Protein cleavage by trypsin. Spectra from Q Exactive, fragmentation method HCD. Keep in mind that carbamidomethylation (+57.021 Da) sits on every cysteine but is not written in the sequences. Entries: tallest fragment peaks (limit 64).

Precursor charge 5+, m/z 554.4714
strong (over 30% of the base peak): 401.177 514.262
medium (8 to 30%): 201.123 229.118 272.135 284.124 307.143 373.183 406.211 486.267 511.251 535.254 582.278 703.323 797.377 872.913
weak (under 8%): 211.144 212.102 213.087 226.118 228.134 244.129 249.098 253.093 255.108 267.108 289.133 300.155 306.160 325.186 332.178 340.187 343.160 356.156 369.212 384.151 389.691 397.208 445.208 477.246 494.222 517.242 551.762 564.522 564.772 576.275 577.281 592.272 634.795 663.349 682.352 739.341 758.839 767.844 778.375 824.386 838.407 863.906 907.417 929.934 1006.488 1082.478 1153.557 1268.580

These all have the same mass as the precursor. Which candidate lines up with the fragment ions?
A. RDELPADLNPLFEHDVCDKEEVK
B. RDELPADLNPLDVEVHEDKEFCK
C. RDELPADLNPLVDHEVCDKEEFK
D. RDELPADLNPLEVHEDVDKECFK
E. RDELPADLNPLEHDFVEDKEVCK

Answer: E
Match counts for b and y ions: 13 for A, 12 for B, 12 for C, 12 for D and 25 for E.

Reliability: near certain, 99%
Peak labels: 307.143 [y2], 406.211 [y3], 535.254 [y4], 663.349 [y5], 332.178 [y5^2], 778.375 [y6], 389.691 [y6^2], 907.417 [y7], 1006.488 [y8], 1153.557 [y9], 577.281 [y9^2], 1268.580 [y10], 634.795 [y10^2], 703.323 [y11^2], 767.844 [y12^2], 824.386 [y13^2], 872.913 [y14^2], 582.278 [y14^3], 929.934 [y15^2], 272.135 [b2], 401.177 [b3], 514.262 [b4], 306.160 [b5^2], 682.352 [b6], 797.377 [b7], 289.133 [y2-H2O], 517.242 [y4-H2O], 445.208 [y7-H2O^2], 758.839 [y12-H2O^2], 863.906 [y14-H2O^2], 255.108 [b2-NH3], 384.151 [b3-NH3], 373.183 [a3], 486.267 [a4], 201.123 [DL-CO internal], 211.144 [LP internal], 212.102 [NP internal], 228.134 [LN internal], 229.118 [DL internal], 244.129 [DK internal], 249.098 [EH-H2O internal], 253.093 [HD internal], 267.108 [EH internal], 284.124 [PAD internal], 300.155 [ADL internal], 325.186 [LNP internal], 340.187 [ELP internal], 343.160 [DLN internal], 397.208 [LPAD internal], 477.246 [PLEH internal], 511.251 [PADLN internal], 592.272 [PLEHD internal], 739.341 [PLEHDF internal]